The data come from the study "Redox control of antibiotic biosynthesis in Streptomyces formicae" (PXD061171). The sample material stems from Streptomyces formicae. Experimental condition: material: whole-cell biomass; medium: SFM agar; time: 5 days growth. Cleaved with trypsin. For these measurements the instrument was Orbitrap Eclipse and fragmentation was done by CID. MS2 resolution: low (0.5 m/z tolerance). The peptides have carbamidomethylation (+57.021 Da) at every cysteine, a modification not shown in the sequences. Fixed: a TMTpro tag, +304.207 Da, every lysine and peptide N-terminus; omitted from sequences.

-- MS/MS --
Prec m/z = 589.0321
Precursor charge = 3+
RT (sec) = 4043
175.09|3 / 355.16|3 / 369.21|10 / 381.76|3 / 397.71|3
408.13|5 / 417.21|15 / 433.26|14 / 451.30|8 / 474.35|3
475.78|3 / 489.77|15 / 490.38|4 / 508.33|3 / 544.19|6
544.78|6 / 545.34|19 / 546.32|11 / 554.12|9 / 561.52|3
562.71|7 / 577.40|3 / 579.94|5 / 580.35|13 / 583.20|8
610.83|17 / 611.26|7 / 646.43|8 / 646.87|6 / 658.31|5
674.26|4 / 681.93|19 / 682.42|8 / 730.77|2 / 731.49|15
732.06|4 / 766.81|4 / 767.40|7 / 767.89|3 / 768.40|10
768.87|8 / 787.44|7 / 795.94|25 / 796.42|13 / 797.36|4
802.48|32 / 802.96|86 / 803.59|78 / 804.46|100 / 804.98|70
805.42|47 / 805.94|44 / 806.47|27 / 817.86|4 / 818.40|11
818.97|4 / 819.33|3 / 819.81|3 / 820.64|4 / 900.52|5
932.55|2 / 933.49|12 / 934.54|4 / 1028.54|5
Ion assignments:
175.09,y(1)
474.35,y(4)
545.34,y(5)
674.26,y(6)
787.44,y(7)
900.52,y(8)
1028.54,y(10)
369.21,b(1)^2
433.26,b(3)^2
489.77,b(4)^2
610.83,b(6)^2
646.43,b(7)^2
681.93,b(8)^2
731.49,b(9)^2
795.94,b(10)^2
Suggested sequence: KGALLEAAVER
Confidence in the match: 0.99
Calculated mass: 1764.0755 Da | Mass error: -0.6 ppm | Backbone bonds with an ion: 9 of 10 | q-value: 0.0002 | Protein's organism: Streptomyces formicae | Precursor neutral mass: 1764.074 Da | Order not fixed by the main ion series: G2-A3